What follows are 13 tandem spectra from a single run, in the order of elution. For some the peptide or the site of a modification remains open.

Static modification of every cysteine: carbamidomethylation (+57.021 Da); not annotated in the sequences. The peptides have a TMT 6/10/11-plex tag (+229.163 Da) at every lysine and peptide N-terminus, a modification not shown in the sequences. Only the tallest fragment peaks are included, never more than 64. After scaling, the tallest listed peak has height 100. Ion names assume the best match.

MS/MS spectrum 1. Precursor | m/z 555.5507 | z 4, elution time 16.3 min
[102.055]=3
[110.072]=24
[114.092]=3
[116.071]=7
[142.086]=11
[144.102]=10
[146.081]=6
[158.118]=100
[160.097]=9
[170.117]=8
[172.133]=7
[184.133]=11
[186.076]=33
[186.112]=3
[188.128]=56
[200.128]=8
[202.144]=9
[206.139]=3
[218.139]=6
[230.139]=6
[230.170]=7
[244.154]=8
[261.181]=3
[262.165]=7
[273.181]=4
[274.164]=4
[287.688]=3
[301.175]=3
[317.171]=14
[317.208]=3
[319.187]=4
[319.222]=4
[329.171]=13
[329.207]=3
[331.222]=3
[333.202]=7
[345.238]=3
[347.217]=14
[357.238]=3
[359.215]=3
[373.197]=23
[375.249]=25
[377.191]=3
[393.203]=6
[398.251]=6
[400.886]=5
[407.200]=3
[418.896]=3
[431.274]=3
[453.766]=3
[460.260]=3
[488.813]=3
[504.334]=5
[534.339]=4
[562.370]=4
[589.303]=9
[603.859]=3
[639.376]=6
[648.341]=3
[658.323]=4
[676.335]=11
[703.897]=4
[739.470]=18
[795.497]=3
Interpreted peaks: 110.072 (immonium H); 676.335 (b4+); 589.303 (b3+); 244.154 (y2-NH3++); 230.170 (intact tag); 639.376 (y7++); 504.334 (y2+); 703.897 (y8++); 658.323 (b4-H2O+); 359.215 (b1+); 407.200 (b5++); 603.859 (y6++); 460.260 (b2+); 488.813 (y4++); 648.341 (a4+); 102.055 (immonium E); 301.175 (y3-H2O++)
Matches:
1. ETESHEATEKDQK	99%
Elemental formula: C85[13C]12H158N21[15N]3O34; Calculated monoisotopic mass: 2218.1686 Da; Intensity explained: 17%; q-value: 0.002; Protein's organism: Mus musculus; Stretches of unproven order: T8-E9, K10-D11, Q12-K13

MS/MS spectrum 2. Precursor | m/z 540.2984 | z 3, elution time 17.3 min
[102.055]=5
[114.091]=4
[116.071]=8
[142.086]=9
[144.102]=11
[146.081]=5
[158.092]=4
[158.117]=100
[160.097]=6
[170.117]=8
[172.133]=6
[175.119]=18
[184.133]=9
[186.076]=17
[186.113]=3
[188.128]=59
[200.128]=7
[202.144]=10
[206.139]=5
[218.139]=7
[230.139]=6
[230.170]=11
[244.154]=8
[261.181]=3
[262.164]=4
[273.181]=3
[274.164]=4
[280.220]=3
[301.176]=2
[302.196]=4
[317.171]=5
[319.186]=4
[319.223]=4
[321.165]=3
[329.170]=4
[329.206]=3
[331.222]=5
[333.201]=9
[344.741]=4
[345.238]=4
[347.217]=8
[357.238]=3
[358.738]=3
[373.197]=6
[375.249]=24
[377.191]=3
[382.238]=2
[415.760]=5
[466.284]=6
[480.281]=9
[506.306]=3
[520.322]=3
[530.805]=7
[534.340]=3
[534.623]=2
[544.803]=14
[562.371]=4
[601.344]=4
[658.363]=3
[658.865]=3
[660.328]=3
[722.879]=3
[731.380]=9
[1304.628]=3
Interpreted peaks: 175.119 (y1+); 544.803 (b5++); 230.170 (intact tag); 480.281 (b4++); 415.760 (b3++); 102.055 (immonium E); 158.092 (y1-NH3+); 601.344 (b6++); 358.738 (b2++); 658.865 (b7++ 13C); 658.363 (b7++); 660.328 (y5+); 534.623 (precursor-NH3+++)
Matches:
1. KENEELNER	90%
Elemental formula: C62[13C]8H117N17[15N]2O24; Calculated monoisotopic mass: 1617.8728 Da; Intensity explained: 16%; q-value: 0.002; Protein's organism: Mus musculus; Stretches of unproven order: K1-E2

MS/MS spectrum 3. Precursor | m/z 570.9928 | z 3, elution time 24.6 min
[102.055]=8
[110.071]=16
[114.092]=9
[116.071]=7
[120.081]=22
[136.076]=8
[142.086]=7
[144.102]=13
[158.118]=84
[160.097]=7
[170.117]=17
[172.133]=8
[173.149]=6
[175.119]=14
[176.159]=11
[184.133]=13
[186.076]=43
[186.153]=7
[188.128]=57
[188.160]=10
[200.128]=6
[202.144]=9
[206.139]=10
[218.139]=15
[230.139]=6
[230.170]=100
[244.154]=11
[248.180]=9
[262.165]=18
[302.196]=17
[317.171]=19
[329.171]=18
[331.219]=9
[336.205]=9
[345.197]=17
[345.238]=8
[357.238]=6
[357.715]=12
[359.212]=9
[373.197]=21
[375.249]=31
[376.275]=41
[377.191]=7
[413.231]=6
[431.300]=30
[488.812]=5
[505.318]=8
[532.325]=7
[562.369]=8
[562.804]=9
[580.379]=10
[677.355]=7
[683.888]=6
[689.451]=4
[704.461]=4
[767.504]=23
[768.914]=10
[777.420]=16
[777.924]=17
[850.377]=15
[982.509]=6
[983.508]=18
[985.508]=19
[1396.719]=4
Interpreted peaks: 230.170 (intact tag); 376.275 (y1+); 431.300 (y3++); 120.081 (immonium F); 345.197 (b1+); 850.377 (b5+); 102.055 (immonium E); 683.888 (y7++); 488.812 (y4++)
Matches:
1. DFNEDQKK	90%
Elemental formula: C67[13C]12H126N15[15N]3O23; Calculated monoisotopic mass: 1709.9557 Da; Intensity explained: 24%; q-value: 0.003; Protein's organism: Mus musculus; Stretches of unproven order: F2-E4, Q6-K7

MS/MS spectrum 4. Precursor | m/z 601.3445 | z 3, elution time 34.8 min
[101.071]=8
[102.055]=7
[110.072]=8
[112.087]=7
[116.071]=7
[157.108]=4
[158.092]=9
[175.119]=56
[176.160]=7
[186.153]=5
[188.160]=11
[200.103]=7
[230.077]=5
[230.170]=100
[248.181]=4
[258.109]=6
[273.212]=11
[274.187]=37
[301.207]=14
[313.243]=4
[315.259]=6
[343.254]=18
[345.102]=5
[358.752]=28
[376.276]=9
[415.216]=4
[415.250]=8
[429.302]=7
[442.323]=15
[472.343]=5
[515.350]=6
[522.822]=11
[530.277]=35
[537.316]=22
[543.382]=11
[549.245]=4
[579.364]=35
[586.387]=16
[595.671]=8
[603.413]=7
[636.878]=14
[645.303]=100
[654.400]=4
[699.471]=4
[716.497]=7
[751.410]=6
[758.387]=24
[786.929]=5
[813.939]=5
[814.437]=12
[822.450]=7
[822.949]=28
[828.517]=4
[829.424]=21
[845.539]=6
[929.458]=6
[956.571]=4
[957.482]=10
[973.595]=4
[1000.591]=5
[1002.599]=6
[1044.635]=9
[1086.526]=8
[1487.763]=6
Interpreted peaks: 230.170 (intact tag); 645.303 (b4+); 175.119 (y1+); 530.277 (b3+); 579.364 (y8++); 358.752 (y4++); 758.387 (b5+); 829.424 (b6+); 586.387 (y3-NH3+); 301.207 (b1+); 636.878 (y9++); 273.212 (a1+); 522.822 (y7++); 957.482 (b7+); 158.092 (y1-NH3+); 1044.635 (y7+); 101.071 (immonium Q); 415.250 (b2+); 1086.526 (b8+); 595.671 (precursor-NH3+++); 716.497 (y4+); 112.087 (immonium R-NH3); 200.103 (int. AQ); 429.302 (int. AK); 102.055 (immonium E); 603.413 (y3+); 515.350 (y2-NH3+); 845.539 (y5+); 751.410 (y11++); 258.109 (int. QE); 345.102 (int. NDD); 230.077 (int. ND); 828.517 (y5-NH3+); 956.571 (y6-NH3+); 157.108 (y1-H2O+); 973.595 (y6+); 699.471 (y4-NH3+)
Matches:
1. ANDDIAQEIAKR	99%
Elemental formula: C71[13C]8H134N20[15N]2O25; Calculated monoisotopic mass: 1801.0100 Da; Intensity explained: 70%; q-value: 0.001; Protein's organism: Mus musculus; Stretches of unproven order: A10-K11

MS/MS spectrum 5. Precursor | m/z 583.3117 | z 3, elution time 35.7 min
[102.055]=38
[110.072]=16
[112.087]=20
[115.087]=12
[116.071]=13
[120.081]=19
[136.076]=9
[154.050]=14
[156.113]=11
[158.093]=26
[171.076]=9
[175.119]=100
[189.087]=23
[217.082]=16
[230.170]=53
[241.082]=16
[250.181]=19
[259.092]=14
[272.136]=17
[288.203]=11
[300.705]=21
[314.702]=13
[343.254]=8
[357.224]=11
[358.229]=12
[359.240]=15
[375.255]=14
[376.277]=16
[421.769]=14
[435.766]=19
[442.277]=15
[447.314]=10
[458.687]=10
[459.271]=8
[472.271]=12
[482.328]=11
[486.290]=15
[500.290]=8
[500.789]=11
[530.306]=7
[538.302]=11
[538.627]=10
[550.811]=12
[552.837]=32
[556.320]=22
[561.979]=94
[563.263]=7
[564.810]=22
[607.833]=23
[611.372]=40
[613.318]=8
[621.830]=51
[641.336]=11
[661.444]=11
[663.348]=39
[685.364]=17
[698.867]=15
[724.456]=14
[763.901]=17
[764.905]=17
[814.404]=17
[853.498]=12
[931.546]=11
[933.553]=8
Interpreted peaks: 175.119 (y1+); 561.979 (precursor-CH4SO+++); 230.170 (intact tag); 621.830 (b8++); 611.372 (b3-NH3+); 102.055 (immonium E); 158.093 (y1-NH3+); 556.320 (y5-CH4SO+); 564.810 (b7++); 112.087 (immonium R-NH3); 435.766 (b5++); 250.181 (b2++); 814.404 (y7-CH4SO+); 685.364 (y6-CH4SO+); 442.277 (y4-CH4SO+); 359.240 (y3+); 724.456 (b4-NH3+); 314.702 (b3++); 853.498 (b5-NH3+); 288.203 (y2+); 482.328 (b2-NH3+); 500.290 (b6++); 613.318 (b8-NH3++); 343.254 (b1+)
Matches:
1. LRELEEENM[Oxidation]ALR	99%
Elemental formula: C70[13C]4H127N20[15N]O25S; Calculated monoisotopic mass: 1746.9137 Da; Intensity explained: 53%; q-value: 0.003; Protein's organism: Mus musculus; Stretches of unproven order: L4-E5

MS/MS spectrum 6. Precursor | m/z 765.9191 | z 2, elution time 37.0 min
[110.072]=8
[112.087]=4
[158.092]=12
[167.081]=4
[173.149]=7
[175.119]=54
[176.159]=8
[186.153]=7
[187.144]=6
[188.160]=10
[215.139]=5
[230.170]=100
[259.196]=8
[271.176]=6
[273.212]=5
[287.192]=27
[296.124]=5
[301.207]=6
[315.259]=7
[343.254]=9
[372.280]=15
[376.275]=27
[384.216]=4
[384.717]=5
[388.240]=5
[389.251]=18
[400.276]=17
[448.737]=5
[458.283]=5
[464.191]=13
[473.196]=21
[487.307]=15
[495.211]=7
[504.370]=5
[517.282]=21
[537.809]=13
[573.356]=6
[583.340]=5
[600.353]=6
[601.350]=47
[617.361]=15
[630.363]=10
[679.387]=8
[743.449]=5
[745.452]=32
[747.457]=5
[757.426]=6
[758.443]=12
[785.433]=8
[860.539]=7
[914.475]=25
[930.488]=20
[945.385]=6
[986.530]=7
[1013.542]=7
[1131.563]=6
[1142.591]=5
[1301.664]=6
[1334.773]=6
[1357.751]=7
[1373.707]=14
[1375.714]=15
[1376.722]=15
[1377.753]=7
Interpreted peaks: 230.170 (intact tag); 175.119 (y1+); 601.350 (b4+); 287.192 (b1+); 914.475 (b7+); 930.488 (y8+); 389.251 (y3+); 400.276 (b2+); 372.280 (a2+); 487.307 (b3+); 617.361 (y5+); 158.092 (y1-NH3+); 785.433 (b6+); 259.196 (a1+); 1013.542 (b8+); 271.176 (y2-NH3+); 1131.563 (y10+); 573.356 (a4+); 1142.591 (b9+); 583.340 (b4-H2O+); 112.087 (immonium R-NH3)
Matches:
1. GLSNPSEVETLR	99%
Elemental formula: C62[13C]4H112N17[15N]O23; Calculated monoisotopic mass: 1529.8252 Da; Intensity explained: 52%; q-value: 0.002; Protein's organism: Mus musculus; Stretches of unproven order: P5-S6, T10-L11

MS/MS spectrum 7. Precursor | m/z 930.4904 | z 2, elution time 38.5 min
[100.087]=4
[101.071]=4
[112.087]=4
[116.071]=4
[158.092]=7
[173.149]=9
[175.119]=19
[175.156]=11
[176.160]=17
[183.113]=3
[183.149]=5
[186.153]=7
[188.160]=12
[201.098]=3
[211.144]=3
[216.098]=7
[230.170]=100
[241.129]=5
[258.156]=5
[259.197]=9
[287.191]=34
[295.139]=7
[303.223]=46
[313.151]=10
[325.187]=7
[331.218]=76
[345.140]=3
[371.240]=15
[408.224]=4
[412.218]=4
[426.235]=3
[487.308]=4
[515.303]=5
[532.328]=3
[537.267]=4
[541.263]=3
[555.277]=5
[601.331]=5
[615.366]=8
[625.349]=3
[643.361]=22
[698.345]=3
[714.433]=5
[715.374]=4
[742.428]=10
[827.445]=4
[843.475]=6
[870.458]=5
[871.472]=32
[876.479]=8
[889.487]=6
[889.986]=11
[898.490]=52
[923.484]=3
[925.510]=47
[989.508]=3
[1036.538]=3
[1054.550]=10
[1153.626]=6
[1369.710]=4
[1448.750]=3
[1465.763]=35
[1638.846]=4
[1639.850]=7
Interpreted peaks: 230.170 (intact tag); 331.218 (b1+); 898.490 (precursor-CH4SO++); 925.510 (y8-CH4SO+); 303.223 (a1+); 1465.763 (y13-CH4SO+); 871.472 (b6+); 643.361 (b4+); 175.119 (y1+); 371.240 (y3-CH4SO+); 1054.550 (y9-CH4SO+); 742.428 (b5+); 313.151 (int. PSQ); 615.366 (a4+); 158.092 (y1-NH3+); 295.139 (int. PSQ-H2O); 325.187 (int. PLN); 843.475 (a6+); 1153.626 (y10-CH4SO+); 555.277 (int. PLNTE); 258.156 (y2-CH4SO+); 714.433 (a5+); 515.303 (b3+); 601.331 (y5-CH4SO+); 487.308 (a3+); 412.218 (int. PSQV); 715.374 (y6-CH4SO+); 112.087 (immonium R-NH3); 101.071 (immonium Q); 345.140 (int. NTE); 625.349 (b4-H2O+); 989.508 (y8+); 426.235 (int. PLNT); 541.263 (int. PSQVE)
Matches:
1. TPSQVEPLNTEIM[Oxidation]R	90%
Elemental formula: C76[13C]4H135N20[15N]O27S; Calculated monoisotopic mass: 1858.9662 Da; Intensity explained: 74%; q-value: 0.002; Stretches of unproven order: P2-S3, P7-M13

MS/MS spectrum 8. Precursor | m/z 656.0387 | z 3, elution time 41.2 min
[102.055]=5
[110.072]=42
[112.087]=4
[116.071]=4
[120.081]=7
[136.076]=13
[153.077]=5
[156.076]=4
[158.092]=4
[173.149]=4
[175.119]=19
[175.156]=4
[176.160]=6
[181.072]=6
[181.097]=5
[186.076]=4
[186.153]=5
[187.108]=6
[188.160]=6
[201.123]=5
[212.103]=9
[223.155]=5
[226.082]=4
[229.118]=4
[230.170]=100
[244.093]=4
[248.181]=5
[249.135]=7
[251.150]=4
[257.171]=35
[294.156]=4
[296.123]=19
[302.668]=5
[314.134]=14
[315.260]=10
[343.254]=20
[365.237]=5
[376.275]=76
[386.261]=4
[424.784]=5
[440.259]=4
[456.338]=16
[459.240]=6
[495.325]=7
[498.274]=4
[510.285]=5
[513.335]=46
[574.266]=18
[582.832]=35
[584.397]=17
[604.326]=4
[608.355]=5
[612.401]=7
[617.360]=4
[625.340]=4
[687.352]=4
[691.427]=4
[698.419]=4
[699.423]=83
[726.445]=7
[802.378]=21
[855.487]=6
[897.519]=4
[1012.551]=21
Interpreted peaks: 230.170 (intact tag); 699.423 (b4+); 376.275 (y1+); 513.335 (y2+); 110.072 (immonium H); 257.171 (y2++); 1012.551 (b7+); 343.254 (b1+); 296.123 (int. DPT-H2O); 584.397 (b3+); 456.338 (b2+); 314.134 (int. DPT); 315.260 (a1+); 726.445 (y4+); 612.401 (y3+); 495.325 (y2-H2O+); 855.487 (y5+); 102.055 (immonium E); 201.123 (int. VE-CO); 897.519 (b6+); 229.118 (int. VE); 625.340 (y9-H2O++); 244.093 (int. QD)
Matches:
1. ILQDPTDVENVHK	99%
Elemental formula: C81[13C]8H146N20[15N]2O27; Calculated monoisotopic mass: 1965.0937 Da; Intensity explained: 66%; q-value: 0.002; Protein's organism: Mus musculus; Stretches of unproven order: P5-T6

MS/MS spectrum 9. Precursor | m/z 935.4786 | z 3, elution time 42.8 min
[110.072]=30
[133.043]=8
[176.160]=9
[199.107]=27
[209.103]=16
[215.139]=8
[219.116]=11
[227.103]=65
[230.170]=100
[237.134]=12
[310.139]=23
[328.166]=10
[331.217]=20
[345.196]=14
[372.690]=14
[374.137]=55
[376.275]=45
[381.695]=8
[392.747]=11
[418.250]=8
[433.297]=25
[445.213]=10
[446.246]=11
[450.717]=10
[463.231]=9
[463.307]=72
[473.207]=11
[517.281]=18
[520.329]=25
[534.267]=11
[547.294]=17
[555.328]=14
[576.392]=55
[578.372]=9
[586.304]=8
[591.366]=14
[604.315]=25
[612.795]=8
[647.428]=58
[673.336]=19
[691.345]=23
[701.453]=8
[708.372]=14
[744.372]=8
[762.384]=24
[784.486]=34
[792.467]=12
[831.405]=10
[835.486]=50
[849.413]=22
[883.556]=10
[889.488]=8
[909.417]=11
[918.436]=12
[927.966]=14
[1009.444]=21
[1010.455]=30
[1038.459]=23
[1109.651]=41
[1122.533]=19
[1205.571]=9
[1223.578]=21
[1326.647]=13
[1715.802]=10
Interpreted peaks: 230.170 (intact tag); 463.307 (y2+); 227.103 (int. PE); 647.428 (y4+); 576.392 (y3+); 374.137 (int. PEM[Oxidation]); 376.275 (y1+); 1109.651 (y8+); 784.486 (y5+); 110.072 (immonium H); 199.107 (int. TP); 604.315 (b4+); 762.384 (b6+); 691.345 (b5+); 849.413 (b7+); 1009.444 (b8+); 1223.578 (b10+); 673.336 (b5-H2O+); 1122.533 (b9+); 517.281 (b3+); 209.103 (int. HA); 555.328 (y8++); 345.196 (b1+); 237.134 (int. VH); 473.207 (int. PEM[Oxidation]V); 392.747 (y5++); 446.246 (b2+); 534.267 (int. PEVHA); 883.556 (y6+); 831.405 (b7-H2O+); 1205.571 (b10-H2O+); 463.231 (int. PEVH); 744.372 (b6-H2O+); 586.304 (b4-H2O+); 889.488 (y14-H2O++); 133.043 (immonium C(cam)); 215.139 (int. LT); 418.250 (a2+)
Matches:
1. DTASSASCLTPEM[Oxidation]VPEVHAISK	99%
Elemental formula: C113[13C]8H200N28[15N]2O41S2; Calculated monoisotopic mass: 2803.4138 Da; Intensity explained: 70%; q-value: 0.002; Protein's organism: Mus musculus; Stretches of unproven order: P11-V14, P15-E16

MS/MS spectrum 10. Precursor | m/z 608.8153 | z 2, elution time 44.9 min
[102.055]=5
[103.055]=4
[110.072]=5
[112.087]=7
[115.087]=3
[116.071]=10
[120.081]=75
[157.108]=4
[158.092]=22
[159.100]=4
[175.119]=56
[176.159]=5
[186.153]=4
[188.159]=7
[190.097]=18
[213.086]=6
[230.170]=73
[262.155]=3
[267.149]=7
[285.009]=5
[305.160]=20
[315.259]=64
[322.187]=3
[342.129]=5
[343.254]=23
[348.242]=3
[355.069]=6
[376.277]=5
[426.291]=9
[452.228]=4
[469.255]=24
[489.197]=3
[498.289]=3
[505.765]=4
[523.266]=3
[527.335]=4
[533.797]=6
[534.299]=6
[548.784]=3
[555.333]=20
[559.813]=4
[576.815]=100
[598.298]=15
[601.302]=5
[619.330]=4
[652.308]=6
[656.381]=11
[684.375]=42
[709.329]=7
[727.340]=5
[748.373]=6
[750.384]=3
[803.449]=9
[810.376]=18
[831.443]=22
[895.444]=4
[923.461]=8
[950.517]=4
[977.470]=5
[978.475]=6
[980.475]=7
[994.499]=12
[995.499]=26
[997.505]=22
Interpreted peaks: 576.815 (precursor-CH4SO++); 120.081 (immonium F); 230.170 (intact tag); 315.259 (a1+); 175.119 (y1+); 684.375 (b4-CH4SO+); 469.255 (y3+); 343.254 (b1+); 158.092 (y1-NH3+); 831.443 (b5-CH4SO+); 555.333 (b3-CH4SO+); 305.160 (y2-NH3+); 810.376 (y6-CH4SO+); 598.298 (y4+); 426.291 (b2-CH4SO+); 709.329 (y5-H2O+); 112.087 (immonium R-NH3); 748.373 (b4+); 727.340 (y5+); 102.055 (immonium E); 895.444 (b5+); 157.108 (y1-H2O+); 452.228 (y3-NH3+); 619.330 (b3+); 322.187 (y2+)
Matches:
1. IM[Oxidation]EEFFR	50%
2. LM[Oxidation]EEFFR	50%

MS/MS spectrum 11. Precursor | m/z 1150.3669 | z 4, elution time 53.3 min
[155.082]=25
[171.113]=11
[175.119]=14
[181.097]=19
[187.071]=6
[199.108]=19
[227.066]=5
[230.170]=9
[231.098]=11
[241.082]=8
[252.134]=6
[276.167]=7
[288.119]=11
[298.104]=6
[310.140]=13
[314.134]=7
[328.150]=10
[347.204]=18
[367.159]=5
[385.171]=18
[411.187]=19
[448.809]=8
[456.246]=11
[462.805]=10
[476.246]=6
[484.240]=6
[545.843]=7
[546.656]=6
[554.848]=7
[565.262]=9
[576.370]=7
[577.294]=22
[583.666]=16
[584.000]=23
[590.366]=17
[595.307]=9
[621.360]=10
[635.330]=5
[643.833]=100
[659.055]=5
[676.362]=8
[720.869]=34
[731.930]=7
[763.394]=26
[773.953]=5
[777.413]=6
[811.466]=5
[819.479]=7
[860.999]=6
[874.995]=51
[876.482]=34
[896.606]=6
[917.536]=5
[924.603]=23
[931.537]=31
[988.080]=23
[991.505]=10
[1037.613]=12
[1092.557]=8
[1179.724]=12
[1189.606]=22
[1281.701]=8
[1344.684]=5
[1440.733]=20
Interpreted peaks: 643.833 (y12++); 874.995 (b12++); 876.482 (y8+); 720.869 (y14++); 931.537 (b13++); 763.394 (y7+); 155.082 (int. PG); 924.603 (b4+); 988.080 (b14++); 584.000 (b12+++ 13C); 1189.606 (y11+); 577.294 (y5+); 1440.733 (y14+); 411.187 (int. PPTD); 181.097 (int. PT-H2O); 199.108 (int. PT); 385.171 (int. PTEG); 347.204 (y3+); 590.366 (b7++); 583.666 (b12+++); 175.119 (y1+); 310.140 (int. EPT-H2O); 1179.724 (b7+); 1037.613 (b15++); 171.113 (int. PT-CO); 288.119 (int. TEG); 231.098 (int. TE); 328.150 (int. EPT); 462.805 (b4++); 621.360 (b13+++); 991.505 (y9+); 230.170 (intact tag); 565.262 (int. PGPPTD); 595.307 (y11++); 1092.557 (y10+); 676.362 (y6+); 1281.701 (b19++); 314.134 (int. PTD); 545.843 (b6-H2O++); 276.167 (y2+); 731.930 (b9++); 554.848 (b6++); 252.134 (int. PGP); 896.606 (a4+); 476.246 (y4+); 777.413 (y15++); 484.240 (int. PTEGV); 187.071 (int. EG); 659.055 (b14+++)
Matches:
1. LKSHPSAPWTGQIIVTEEEPTEGVIPGPPTDLSVTEATR	99%
Elemental formula: C199[13C]8H331N49[15N]2O66; Calculated monoisotopic mass: 4597.4321 Da; Intensity explained: 90%; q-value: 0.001; Protein's organism: Mus musculus; Stretches of unproven order: L1-H4, P5-S6, P8-W9, T10-Q12, T16-E19, P20-V24, P26-G27

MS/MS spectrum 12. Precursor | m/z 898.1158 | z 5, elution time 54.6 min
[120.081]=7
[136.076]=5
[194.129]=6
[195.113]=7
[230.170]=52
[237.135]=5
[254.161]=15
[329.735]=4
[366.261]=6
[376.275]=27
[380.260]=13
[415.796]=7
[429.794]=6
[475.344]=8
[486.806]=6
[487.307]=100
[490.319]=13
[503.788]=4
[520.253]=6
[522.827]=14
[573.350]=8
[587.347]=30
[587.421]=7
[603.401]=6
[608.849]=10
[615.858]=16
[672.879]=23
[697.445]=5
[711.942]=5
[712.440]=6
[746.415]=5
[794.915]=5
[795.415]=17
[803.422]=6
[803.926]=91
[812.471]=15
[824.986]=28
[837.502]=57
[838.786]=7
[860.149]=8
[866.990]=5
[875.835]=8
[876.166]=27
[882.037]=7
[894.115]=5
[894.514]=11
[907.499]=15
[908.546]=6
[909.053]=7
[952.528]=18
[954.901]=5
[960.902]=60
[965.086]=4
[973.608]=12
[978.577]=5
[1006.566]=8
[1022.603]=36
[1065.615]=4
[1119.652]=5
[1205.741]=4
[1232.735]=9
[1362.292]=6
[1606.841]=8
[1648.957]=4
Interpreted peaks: 487.307 (b5++); 803.926 (b11++); 960.902 (y21+++); 837.502 (y5+); 230.170 (intact tag); 587.347 (b7++); 824.986 (y10++); 376.275 (y1+); 672.879 (b9++); 952.528 (y6+); 795.415 (b11-NH3++); 615.858 (b8++); 254.161 (int. PR); 812.471 (int. PEKLD); 522.827 (b6++); 490.319 (y2+); 380.260 (b3++); 973.608 (b5+); 894.514 (precursor-H2O^5); 1606.841 (b11+); 120.081 (immonium F); 587.421 (b1+); 712.440 (y8++ 13C); 429.794 (b4++); 603.401 (y3+); 746.415 (b10++); 711.942 (y8++); 697.445 (int. IPEK); 794.915 (b11-H2O++); 1648.957 (y10+); 1065.615 (y7+); 329.735 (b2++)
Matches:
1. KATVDAEGNFDPRPVETLNVIIPEKLDSFINK	99%
Elemental formula: C192[13C]16H337N45[15N]4O59; Calculated monoisotopic mass: 4485.5294 Da; Intensity explained: 72%; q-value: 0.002; Protein's organism: Mus musculus; Stretches of unproven order: P12-I22, P23-E24, S28-F29

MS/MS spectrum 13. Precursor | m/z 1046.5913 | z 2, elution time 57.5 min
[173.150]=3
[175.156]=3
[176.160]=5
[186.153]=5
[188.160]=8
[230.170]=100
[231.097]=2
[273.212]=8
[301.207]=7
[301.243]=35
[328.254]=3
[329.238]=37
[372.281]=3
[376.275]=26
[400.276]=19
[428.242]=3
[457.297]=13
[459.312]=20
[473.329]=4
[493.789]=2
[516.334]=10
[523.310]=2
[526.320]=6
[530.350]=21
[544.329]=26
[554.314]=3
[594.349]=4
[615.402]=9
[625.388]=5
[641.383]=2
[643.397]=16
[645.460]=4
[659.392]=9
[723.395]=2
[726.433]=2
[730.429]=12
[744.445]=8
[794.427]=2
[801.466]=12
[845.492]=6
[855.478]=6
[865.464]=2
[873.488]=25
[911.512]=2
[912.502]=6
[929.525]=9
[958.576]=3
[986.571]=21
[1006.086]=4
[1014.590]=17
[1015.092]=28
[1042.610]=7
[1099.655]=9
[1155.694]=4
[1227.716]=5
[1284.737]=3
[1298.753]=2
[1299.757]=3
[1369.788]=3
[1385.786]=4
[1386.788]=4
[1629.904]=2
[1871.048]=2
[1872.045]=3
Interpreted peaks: 230.170 (intact tag); 329.238 (b1+); 301.243 (a1+); 1015.092 (precursor-CH4SO++ 13C); 544.329 (b4+); 376.275 (y1+); 873.488 (b7+); 986.571 (b8+); 530.350 (y3-CH4SO+); 459.312 (y2-CH4SO+); 400.276 (b2+); 1014.590 (precursor-CH4SO++); 643.397 (b5+); 457.297 (b3+); 801.466 (y6-CH4SO+); 730.429 (y5-CH4SO+); 516.334 (a4+); 929.525 (y7-CH4SO+); 615.402 (a5+); 1099.655 (b9+); 659.392 (y4-CH4SO+); 744.445 (b6+); 1042.610 (y8-CH4SO+); 855.478 (b7-H2O+); 526.320 (b4-H2O+); 845.492 (a7+); 625.388 (b5-H2O+); 1227.716 (b10+); 1155.694 (y9-CH4SO+); 594.349 (y3+); 1386.788 (y11-CH4SO+ 13C); 1385.786 (y11-CH4SO+); 372.281 (a2+); 1299.757 (b11+ 13C); 958.576 (a8+); 1369.788 (b12+); 1284.737 (y10-CH4SO+); 1298.753 (b11+); 794.427 (y5+); 723.395 (y4+); 231.097 (int. TE); 726.433 (b6-H2O+); 865.464 (y6+); 523.310 (y2+)
Matches:
1. VAGSVTELIQAAEAM[Oxidation]K	99%
Elemental formula: C85[13C]8H160N20[15N]2O29S; Calculated monoisotopic mass: 2091.1651 Da; Intensity explained: 88%; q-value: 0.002; Protein's organism: Mus musculus; Stretches of unproven order: none

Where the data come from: Organism(s): Mus musculus. Sample conditions: strain: C57BL/6 background; material: tibialis anterior muscle; health: mixed: healthy and Duchenne muscular dystrophy models; multiplexed genotypes: wild type, mdx, mdx52 (3 mice each); fraction: IEF fraction 51. Protein cleavage by trypsin. Mass spectrometer Q Exactive, fragmentation HCD.